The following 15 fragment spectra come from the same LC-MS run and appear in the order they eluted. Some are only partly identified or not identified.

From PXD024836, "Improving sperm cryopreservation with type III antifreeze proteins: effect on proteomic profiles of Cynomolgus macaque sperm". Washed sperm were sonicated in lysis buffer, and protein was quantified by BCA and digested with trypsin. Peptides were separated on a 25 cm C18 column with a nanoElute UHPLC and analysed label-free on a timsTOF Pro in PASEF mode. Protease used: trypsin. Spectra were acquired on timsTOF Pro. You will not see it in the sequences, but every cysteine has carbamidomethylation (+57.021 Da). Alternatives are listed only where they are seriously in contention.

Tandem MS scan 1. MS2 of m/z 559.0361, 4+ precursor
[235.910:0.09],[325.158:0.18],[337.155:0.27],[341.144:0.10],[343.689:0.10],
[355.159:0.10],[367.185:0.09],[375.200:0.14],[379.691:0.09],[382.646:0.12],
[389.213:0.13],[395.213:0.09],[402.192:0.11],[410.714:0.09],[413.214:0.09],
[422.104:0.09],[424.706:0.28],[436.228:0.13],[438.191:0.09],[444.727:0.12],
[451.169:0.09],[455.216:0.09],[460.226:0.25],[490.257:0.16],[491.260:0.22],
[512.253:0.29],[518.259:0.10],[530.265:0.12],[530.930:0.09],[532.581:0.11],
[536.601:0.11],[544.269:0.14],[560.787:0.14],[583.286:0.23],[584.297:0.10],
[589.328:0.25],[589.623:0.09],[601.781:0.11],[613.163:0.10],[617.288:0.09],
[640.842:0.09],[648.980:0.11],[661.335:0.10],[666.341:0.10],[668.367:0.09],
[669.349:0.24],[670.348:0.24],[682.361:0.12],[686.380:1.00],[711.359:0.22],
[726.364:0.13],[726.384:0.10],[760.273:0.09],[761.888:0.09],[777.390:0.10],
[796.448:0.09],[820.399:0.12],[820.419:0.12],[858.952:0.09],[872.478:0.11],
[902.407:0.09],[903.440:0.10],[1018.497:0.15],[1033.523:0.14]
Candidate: AQHVFQHAVSQEGKPVTNQK
Confidence in the match: 90%
Modified residues: none | Formula: C97H153N31O30 | Bond coverage: 11 of 19 | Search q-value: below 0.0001
Fragment assignments: 337.16 b3, 343.69 y6 2+, 375.20 VFQ internal, 389.21 y3, 424.71 b7 2+, 436.23 b4, 460.23 b8 2+, 490.26 y4, 544.27 b10-H2O 2+, 583.29 b5, 589.33 y5, 668.37 y6-H2O, 669.35 y6-NH3, 686.38 y6, 711.36 b6, 761.89 y14 2+, 796.45 y7-H2O, 902.41 b8-NH3, 1018.50 b9

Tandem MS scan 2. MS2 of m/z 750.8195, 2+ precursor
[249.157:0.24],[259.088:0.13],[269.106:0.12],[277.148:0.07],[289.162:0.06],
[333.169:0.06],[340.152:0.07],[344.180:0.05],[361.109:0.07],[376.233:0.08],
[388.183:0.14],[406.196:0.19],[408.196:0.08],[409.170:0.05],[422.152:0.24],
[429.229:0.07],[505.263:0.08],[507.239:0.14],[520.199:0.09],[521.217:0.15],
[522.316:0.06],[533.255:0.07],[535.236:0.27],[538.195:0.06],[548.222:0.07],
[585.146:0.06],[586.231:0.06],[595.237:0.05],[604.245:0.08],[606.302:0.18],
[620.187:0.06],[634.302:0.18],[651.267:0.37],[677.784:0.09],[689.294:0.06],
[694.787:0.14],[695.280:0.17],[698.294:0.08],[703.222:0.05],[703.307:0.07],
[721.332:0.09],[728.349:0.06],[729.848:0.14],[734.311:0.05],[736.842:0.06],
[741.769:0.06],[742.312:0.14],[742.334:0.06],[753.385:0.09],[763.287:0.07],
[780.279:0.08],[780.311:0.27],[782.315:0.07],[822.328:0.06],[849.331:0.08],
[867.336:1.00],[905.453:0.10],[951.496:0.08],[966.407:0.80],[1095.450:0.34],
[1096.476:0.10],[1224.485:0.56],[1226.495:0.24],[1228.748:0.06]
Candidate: LYEEVSECENTK
Confidence in the match: 99%
Modified residues: only the fixed ones | Formula: C62H97N15O26S | Bond coverage: 6 of 11 | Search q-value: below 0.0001
Fragment assignments: 249.16 a2, 259.09 EE internal, 277.15 b2, 388.18 b3-H2O, 406.20 b3, 422.15 YEE internal, 507.24 a4, 521.22 YEEV internal, 535.24 b4, 548.22 y9 2+, 604.25 y10-NH3 2+, 606.30 a5, 634.30 b5, 651.27 y5, 721.33 b6, 742.31 precursor-NH3 2+, 763.29 y6-NH3, 780.31 y6, 849.33 y7-H2O, 867.34 y7, 966.41 y8, 1095.45 y9, 1224.49 y10

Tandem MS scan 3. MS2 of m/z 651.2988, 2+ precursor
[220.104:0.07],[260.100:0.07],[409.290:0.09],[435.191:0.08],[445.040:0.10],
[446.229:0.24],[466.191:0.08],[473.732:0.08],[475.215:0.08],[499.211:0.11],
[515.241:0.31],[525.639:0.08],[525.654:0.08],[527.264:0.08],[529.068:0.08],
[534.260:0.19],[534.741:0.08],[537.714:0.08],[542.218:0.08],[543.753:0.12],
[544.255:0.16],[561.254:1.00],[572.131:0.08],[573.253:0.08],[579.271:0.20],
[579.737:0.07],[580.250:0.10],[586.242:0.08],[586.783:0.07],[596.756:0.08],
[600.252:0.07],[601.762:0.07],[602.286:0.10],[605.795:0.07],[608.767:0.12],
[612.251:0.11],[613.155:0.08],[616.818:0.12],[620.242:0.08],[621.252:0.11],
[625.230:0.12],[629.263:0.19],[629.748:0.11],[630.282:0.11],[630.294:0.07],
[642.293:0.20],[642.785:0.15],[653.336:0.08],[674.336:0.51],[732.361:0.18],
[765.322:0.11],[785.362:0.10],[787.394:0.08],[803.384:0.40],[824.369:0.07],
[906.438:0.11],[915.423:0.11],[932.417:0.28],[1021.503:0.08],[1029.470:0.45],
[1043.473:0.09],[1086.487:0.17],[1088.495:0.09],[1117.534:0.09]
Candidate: SGAGPEELDAEAR
Confidence in the match: 99%
Modified residues: none | Formula: C52H84N16O23 | Bond coverage: 8 of 12 | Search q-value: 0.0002
Fragment assignments: 446.23 y4, 499.21 b6, 515.24 y9 2+, 534.74 y10-H2O 2+, 543.75 y10 2+, 544.26 y10 2+ isotope, 561.25 y5, 579.27 y11 2+, 642.29 precursor-H2O 2+, 642.79 precursor-NH3 2+, 674.34 y6, 785.36 y7-H2O, 803.38 y7, 932.42 y8, 1029.47 y9, 1086.49 y10

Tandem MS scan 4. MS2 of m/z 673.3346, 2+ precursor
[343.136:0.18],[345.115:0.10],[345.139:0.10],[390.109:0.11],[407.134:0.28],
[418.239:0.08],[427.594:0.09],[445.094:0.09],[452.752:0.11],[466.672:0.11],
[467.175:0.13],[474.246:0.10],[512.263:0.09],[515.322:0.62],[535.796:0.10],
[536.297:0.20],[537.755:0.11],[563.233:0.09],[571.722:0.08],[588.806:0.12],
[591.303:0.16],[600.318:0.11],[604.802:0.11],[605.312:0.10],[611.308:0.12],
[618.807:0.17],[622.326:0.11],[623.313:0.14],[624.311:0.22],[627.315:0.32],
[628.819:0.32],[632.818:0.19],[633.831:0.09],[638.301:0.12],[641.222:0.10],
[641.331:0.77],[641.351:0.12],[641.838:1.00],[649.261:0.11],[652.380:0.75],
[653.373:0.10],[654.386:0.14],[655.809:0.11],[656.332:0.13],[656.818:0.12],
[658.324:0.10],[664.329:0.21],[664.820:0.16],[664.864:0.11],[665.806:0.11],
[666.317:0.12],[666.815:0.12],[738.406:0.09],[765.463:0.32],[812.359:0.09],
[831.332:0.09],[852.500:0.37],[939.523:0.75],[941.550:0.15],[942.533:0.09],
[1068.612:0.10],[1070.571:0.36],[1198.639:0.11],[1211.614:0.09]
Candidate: M(ox)QMSSLHNIIR
Confidence in the match: 98%
Modified residues: oxidation on M1 | Formula: C55H96N18O17S2 | Bond coverage: 7 of 10 | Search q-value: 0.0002
Fragment assignments: 343.14 b3-CH4SO, 390.11 b3-NH3, 407.13 b3, 418.24 y7-NH3 2+, 515.32 y4, 535.80 y9 2+, 591.30 y10-NH3 2+, 641.33 precursor-CH4SO 2+, 641.84 precursor-CH4SO 2+ isotope, 652.38 y5, 664.33 precursor-H2O 2+, 664.82 precursor-NH3 2+, 765.46 y6, 831.33 b7, 852.50 y7, 939.52 y8, 1070.57 y9, 1198.64 y10

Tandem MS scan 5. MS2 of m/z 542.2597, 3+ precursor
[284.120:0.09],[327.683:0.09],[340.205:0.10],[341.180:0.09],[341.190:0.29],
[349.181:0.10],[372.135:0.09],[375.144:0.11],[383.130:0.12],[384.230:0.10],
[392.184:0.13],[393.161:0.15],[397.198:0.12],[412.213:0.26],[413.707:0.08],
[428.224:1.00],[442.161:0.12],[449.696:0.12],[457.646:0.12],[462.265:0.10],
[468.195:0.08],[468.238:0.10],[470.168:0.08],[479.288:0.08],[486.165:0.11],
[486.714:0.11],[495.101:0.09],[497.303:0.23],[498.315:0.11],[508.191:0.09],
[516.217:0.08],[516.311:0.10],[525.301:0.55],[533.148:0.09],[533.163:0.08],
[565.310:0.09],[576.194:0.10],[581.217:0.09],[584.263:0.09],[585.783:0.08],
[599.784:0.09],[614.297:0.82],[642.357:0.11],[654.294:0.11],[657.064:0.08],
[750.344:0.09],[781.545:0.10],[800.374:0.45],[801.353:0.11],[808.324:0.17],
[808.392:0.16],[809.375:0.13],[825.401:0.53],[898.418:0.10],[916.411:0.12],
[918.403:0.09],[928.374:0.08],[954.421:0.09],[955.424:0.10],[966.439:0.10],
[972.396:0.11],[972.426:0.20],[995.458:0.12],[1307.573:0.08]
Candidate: KGPEIQGDWWSHGK
Confidence in the match: 99%
Modified residues: none | Formula: C74H105N21O21 | Bond coverage: 7 of 13 | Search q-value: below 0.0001
Fragment assignments: 284.12 GPE internal, 341.19 y3, 392.18 y6-NH3 2+, 412.21 b4, 428.22 y4, 449.70 y7-NH3 2+, 468.20 WSHG internal, 468.24 PEIQ internal, 486.71 y8 2+, 497.30 a5, 525.30 b5, 614.30 y5, 800.37 y6, 825.40 b8, 954.42 y8-H2O, 955.42 y8-H2O isotope, 972.43 y8

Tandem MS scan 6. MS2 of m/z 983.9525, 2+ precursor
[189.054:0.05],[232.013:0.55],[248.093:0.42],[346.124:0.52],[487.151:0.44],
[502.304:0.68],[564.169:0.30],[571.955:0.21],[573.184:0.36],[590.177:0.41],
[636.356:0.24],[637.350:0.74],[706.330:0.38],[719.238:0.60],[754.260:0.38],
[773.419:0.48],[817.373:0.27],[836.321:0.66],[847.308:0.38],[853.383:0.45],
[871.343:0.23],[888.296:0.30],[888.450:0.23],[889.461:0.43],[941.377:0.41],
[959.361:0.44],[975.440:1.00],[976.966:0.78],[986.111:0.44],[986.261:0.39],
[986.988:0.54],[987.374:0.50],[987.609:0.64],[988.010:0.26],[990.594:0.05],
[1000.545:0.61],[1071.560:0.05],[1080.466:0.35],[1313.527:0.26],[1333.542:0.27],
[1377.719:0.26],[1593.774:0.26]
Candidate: NMEESYVNLNHHGLGPR
Confidence in the match: 90%
Modified residues: none | Formula: C83H127N27O27S | Bond coverage: 5 of 16 | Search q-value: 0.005
Fragment assignments: 346.12 EES internal, 487.15 b4-NH3, 636.36 y6, 754.26 b6, 773.42 y7, 836.32 b7-NH3, 975.44 precursor-NH3 2+, 1000.55 y9, 1080.47 b9

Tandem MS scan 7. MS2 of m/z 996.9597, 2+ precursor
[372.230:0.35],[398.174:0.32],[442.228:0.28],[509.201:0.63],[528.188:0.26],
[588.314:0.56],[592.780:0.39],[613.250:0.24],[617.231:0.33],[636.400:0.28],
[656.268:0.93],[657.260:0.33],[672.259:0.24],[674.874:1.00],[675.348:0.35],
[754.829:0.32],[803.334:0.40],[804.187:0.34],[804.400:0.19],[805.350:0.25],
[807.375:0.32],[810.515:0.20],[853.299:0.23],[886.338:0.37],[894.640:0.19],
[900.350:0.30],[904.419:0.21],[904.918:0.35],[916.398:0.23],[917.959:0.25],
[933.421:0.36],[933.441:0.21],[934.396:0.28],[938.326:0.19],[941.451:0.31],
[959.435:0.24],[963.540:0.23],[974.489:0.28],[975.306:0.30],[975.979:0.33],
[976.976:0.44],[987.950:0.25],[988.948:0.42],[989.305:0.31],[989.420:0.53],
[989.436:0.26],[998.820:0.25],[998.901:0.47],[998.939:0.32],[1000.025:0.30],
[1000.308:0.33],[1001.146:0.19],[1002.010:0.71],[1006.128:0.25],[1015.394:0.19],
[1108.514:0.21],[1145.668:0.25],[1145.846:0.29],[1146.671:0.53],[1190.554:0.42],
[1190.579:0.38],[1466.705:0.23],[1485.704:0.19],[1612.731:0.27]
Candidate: GEGHQFFVGTEESHIYR
Confidence in the match: 99%
Modified residues: none | Formula: C89H125N25O28 | Bond coverage: 9 of 16 | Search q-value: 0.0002
Fragment assignments: 509.20 b5, 588.31 y4, 656.27 b6, 675.35 y5, 803.33 b7, 804.40 y6, 916.40 y7-NH3, 933.44 y7, 959.44 b9, 987.95 precursor-H2O 2+, 1190.58 y10, 1466.71 y12-H2O, 1612.73 y13

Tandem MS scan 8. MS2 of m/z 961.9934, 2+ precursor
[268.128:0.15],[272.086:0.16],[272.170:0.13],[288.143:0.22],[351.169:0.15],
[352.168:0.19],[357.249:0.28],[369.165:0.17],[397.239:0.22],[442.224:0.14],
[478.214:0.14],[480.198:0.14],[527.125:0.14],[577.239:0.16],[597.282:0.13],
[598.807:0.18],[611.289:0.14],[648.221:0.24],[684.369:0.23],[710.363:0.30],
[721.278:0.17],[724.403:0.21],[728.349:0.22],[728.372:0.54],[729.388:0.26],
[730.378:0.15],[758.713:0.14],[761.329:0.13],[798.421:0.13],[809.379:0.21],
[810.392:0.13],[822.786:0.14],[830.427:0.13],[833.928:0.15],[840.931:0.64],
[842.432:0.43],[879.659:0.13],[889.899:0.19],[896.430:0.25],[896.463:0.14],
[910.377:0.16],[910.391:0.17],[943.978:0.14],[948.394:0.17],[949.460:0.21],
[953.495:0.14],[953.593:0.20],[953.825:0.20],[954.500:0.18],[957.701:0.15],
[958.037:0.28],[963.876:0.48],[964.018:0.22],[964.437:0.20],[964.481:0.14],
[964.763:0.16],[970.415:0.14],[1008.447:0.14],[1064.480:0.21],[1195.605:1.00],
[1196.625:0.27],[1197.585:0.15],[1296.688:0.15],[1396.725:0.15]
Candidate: IEPSTTVPAQTPWDKPR
Confidence in the match: 90%
Modified residues: none | Formula: C86H135N23O27 | Bond coverage: 5 of 16 | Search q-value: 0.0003
Fragment assignments: 272.17 y2, 611.29 b6-H2O, 710.36 b7-H2O, 728.37 b7, 798.42 y6, 840.93 y15 2+, 896.43 y16-H2O 2+, 896.46 b9, 953.50 precursor-NH3 2+, 1195.61 y10

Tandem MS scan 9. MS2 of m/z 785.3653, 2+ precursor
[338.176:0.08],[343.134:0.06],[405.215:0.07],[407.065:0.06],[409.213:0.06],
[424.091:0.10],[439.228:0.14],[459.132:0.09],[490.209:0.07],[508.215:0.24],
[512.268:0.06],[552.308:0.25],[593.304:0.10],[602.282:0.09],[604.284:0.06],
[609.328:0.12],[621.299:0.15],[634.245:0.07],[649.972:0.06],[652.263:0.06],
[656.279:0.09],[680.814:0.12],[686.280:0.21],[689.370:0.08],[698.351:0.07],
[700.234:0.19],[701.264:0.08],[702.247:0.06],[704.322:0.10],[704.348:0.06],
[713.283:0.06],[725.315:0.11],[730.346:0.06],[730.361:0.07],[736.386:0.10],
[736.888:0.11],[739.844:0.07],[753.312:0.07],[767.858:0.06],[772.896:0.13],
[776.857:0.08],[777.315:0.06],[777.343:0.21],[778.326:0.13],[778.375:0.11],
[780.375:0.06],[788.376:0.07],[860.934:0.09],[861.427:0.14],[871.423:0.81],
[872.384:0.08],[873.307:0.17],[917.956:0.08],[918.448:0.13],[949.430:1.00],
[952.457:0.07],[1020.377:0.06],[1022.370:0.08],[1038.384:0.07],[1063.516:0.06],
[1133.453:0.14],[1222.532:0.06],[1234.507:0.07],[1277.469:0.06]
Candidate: FLSCLPVTTDTCR
Confidence in the match: 90%
Modified residues: only the fixed ones | Formula: C66H108N18O22S2 | Bond coverage: 5 of 12 | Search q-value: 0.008
Fragment assignments: 490.21 b4-H2O, 508.22 b4, 593.30 a5, 621.30 b5, 652.26 y5, 753.31 y6, 776.86 precursor-NH3 2+, 949.43 y8, 1222.53 y10

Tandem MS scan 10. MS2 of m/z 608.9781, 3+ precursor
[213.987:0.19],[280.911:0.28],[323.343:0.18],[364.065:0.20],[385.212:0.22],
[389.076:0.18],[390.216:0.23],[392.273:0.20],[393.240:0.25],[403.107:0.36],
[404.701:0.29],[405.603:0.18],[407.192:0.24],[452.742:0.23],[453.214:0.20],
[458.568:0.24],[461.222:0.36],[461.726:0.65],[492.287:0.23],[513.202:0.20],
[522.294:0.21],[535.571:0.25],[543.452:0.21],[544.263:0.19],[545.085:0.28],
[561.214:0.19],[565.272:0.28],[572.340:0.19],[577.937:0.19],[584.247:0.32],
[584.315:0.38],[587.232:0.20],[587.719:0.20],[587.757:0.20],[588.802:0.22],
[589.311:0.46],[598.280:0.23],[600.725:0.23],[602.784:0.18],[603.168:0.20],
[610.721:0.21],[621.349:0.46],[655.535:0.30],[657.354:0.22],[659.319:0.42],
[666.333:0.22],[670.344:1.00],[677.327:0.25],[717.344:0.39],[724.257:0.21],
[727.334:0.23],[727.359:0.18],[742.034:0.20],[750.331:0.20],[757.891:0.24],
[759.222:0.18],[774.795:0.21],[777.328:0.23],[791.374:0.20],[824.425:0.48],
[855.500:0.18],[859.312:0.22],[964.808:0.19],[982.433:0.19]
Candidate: RLDGIDHNPWVEFVK
Confidence in the match: 90%
Modified residues: none | Formula: C84H125N23O23 | Bond coverage: 5 of 14 | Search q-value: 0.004
Fragment assignments: 385.21 b3, 393.24 y3, 452.74 y7 2+, 461.22 b8 2+, 602.78 b10 2+, 621.35 y5, 670.34 b6

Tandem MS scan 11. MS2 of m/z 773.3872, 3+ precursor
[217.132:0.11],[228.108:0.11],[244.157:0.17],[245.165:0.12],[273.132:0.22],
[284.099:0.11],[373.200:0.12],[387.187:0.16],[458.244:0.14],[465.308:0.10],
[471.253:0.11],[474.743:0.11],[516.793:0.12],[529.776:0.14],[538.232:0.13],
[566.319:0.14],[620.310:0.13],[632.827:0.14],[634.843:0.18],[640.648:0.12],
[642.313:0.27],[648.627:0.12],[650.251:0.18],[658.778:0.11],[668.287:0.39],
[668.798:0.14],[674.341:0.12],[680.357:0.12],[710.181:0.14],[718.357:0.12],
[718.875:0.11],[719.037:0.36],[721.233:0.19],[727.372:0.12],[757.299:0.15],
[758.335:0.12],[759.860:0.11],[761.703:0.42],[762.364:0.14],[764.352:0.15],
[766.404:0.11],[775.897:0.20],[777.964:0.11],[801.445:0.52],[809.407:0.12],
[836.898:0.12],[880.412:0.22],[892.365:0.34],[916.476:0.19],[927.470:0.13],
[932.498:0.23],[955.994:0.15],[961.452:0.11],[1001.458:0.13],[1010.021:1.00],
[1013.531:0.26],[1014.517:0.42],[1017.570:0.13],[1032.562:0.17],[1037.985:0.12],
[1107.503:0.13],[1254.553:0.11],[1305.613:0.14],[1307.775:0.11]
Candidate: YHGYEELLTAKPDPAFIEPK
Confidence in the match: 60%
Fragment assignments: 273.13 a2, 650.25 b5, 719.04 y19 3+, 801.45 y7, 916.48 y8, 1013.53 y9

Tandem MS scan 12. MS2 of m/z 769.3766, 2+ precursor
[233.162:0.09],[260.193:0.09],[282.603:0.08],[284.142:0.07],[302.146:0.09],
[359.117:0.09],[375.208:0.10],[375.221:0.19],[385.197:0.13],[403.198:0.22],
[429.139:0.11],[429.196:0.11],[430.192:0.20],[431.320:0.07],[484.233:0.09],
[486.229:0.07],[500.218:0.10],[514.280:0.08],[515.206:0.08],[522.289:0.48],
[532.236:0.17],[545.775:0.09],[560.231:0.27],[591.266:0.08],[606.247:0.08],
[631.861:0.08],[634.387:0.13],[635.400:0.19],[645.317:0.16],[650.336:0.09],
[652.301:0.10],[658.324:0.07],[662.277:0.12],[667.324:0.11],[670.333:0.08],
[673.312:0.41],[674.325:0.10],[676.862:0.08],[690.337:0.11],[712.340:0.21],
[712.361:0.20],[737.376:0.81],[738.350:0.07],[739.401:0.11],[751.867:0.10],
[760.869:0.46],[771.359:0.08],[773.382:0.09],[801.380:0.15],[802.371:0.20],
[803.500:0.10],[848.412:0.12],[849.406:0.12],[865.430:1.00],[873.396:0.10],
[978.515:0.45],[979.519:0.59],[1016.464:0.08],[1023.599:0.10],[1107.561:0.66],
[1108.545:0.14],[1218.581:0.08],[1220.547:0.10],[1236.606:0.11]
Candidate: MGLEELQSQFDLK
Confidence in the match: 99%
Modified residues: none | Formula: C67H108N16O23S | Bond coverage: 9 of 12 | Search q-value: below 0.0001
Fragment assignments: 260.19 y2, 284.14 b3-H2O, 302.15 b3, 375.22 y3, 429.20 GLEE internal, 522.29 y4, 532.24 a5, 545.78 y9-NH3 2+, 560.23 b5, 650.34 y5, 673.31 b6, 737.38 y6, 760.87 precursor-NH3 2+, 773.38 a7, 801.38 b7, 848.41 y7-NH3, 865.43 y7, 978.52 y8, 1016.46 b9, 1107.56 y9, 1218.58 y10-H2O, 1236.61 y10

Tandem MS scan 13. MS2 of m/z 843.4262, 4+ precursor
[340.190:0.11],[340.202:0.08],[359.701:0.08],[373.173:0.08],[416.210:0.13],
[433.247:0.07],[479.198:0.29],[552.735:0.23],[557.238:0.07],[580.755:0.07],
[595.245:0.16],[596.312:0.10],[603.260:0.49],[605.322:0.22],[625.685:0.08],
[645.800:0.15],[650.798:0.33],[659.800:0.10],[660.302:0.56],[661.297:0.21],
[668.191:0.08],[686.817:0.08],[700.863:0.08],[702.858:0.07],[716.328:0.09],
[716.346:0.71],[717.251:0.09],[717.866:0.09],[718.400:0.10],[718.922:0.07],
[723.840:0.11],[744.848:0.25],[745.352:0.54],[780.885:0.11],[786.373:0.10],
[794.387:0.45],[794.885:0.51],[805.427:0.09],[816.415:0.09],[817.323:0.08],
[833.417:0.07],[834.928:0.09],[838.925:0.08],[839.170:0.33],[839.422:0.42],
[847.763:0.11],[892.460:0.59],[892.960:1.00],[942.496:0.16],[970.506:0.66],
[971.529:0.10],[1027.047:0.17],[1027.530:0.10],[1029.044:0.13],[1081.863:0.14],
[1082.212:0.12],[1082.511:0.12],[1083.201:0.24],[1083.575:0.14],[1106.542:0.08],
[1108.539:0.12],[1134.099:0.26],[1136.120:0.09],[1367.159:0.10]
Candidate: KDEFDNAHFTLLGVPNKPLQCLDITATGQK
Confidence in the match: 90%
Modified residues: only the fixed ones | Formula: C149H236N40O47S | Bond coverage: 12 of 29 | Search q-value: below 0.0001
Fragment assignments: 359.70 y7 2+, 373.17 b3, 416.21 y4-NH3, 479.20 b8 2+, 552.74 b9 2+, 603.26 b10 2+, 605.32 y6, 650.80 b11-H2O 2+, 659.80 b11 2+, 716.35 b12 2+, 718.40 y7, 744.85 b13 2+, 794.39 b14 2+, 794.89 b14 2+ isotope, 805.43 y22 3+, 816.42 y8-NH3, 833.42 y8, 834.93 y15-H2O 2+, 838.93 precursor-H2O 4+, 839.17 precursor-NH3 4+, 839.42 precursor-NH3 4+ isotope, 892.46 y16 2+, 892.96 y16 2+ isotope, 970.51 y18 2+, 1027.05 y19 2+, 1083.58 y20 2+, 1106.54 y10, 1134.10 y21 2+

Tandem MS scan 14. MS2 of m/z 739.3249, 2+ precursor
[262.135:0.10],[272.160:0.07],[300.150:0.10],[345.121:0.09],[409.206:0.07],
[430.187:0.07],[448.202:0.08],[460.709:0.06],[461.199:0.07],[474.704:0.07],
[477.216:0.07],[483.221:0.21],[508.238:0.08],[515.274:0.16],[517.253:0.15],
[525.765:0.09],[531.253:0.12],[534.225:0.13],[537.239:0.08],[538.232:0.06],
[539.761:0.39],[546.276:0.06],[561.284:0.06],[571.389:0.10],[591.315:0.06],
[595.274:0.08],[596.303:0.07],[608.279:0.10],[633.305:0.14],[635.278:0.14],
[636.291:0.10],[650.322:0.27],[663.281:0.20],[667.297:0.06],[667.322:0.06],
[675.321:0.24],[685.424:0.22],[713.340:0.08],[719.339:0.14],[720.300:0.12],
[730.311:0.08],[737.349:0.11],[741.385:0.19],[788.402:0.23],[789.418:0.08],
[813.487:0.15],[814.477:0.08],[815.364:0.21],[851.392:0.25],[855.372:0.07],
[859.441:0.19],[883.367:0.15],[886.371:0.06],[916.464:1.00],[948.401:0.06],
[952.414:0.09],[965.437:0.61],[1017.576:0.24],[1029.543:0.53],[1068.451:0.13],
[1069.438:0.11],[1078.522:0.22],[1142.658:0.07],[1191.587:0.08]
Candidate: (pyro)-QWIDHGYWFDK
Confidence in the match: 90%
Modified residues: cyclisation to pyroglutamate on the N-terminus | Formula: C73H88N16O18 | Bond coverage: 7 of 10 | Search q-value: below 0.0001
Fragment assignments: 262.14 y2, 409.21 y3, 534.23 y8 2+, 595.27 y4, 663.28 b5, 720.30 b6, 730.31 precursor-H2O 2+, 815.36 y6, 855.37 a7, 883.37 b7, 952.41 y7, 1069.44 b8

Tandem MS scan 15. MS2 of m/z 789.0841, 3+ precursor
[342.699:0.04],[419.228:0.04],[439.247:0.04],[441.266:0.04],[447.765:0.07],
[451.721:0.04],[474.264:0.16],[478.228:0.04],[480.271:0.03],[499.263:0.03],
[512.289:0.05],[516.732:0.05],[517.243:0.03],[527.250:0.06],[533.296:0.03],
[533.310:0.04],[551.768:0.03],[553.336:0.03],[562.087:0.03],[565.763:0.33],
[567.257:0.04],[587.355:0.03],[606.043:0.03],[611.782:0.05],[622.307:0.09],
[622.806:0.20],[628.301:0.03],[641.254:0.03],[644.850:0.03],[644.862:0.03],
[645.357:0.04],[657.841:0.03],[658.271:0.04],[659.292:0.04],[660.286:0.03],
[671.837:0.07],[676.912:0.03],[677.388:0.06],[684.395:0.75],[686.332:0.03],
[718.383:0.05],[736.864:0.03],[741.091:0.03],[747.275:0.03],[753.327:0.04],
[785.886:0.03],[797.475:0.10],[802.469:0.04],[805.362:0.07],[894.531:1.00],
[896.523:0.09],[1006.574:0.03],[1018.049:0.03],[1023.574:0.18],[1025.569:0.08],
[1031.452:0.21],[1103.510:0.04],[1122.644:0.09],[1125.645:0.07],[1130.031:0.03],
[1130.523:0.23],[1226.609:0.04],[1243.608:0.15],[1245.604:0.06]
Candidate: EIHFMFPEVIVEPIPIGQAAK
Confidence in the match: 98%
Modified residues: none | Formula: C112H173N25O29S | Bond coverage: 11 of 20 | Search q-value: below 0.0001
Fragment assignments: 342.70 y7 2+, 441.27 EVIV internal, 447.77 y9 2+, 474.26 y5, 499.26 a4, 512.29 y10 2+, 527.25 b4, 565.76 b9 2+, 587.36 y6, 622.31 b10 2+, 671.84 b11 2+, 684.40 y7, 797.48 y8, 805.36 b6, 894.53 y9, 1023.57 y10, 1031.45 b8, 1122.64 y11, 1130.52 b9, 1243.61 b10